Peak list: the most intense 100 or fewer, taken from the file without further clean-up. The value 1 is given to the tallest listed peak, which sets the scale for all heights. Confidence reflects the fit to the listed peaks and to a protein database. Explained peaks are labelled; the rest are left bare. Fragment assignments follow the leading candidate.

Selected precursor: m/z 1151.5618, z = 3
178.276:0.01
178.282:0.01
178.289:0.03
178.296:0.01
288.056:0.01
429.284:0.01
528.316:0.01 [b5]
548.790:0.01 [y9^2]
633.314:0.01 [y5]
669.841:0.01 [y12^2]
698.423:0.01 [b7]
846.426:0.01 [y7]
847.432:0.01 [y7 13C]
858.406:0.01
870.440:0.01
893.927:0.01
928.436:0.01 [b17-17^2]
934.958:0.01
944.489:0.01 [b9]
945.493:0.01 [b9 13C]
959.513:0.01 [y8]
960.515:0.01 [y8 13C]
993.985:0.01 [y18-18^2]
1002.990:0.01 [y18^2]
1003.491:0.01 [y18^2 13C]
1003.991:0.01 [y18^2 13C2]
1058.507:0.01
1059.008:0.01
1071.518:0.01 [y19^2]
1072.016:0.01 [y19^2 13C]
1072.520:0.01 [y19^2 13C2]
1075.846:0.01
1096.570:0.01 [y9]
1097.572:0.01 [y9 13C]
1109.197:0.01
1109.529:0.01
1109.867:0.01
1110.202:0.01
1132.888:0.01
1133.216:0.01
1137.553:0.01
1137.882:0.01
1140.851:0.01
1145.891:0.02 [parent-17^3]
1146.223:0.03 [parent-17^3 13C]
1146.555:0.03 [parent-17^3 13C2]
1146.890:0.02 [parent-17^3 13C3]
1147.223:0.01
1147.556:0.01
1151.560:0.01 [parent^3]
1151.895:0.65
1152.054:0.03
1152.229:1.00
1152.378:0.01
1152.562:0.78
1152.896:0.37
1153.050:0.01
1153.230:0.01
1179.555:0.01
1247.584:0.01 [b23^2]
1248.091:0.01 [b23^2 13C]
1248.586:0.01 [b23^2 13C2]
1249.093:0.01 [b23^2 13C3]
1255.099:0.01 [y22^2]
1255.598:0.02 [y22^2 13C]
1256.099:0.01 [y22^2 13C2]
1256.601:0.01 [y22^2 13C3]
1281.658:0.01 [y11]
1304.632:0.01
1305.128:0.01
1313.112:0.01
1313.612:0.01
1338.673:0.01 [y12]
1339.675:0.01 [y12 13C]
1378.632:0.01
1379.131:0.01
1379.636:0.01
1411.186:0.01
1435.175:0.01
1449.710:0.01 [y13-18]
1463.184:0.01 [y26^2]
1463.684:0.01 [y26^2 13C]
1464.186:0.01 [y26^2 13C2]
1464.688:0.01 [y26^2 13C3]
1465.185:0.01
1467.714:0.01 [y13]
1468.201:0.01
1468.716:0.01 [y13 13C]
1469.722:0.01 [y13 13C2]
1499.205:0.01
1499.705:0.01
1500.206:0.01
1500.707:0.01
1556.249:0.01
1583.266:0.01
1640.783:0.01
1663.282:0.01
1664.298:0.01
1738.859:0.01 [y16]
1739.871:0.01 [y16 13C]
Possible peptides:
1. KTNLAGLMDGYFHHEASIEGGQHLNVNVMNR - firm
Modifications: none
Calculated monoisotopic mass: 3451.6514 Da
Source protein: Formate acetyltransferase 1 (pflB, P09373)
Residues: 683-713
Taxon: Escherichia coli

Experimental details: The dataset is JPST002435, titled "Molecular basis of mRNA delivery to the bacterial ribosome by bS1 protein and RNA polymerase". Taxonomy: Escherichia coli. Sample details: fraction: peptide SEC fraction 7. The digest was prepared with trypsin. Measured on Orbitrap Fusion Lumos (HCD).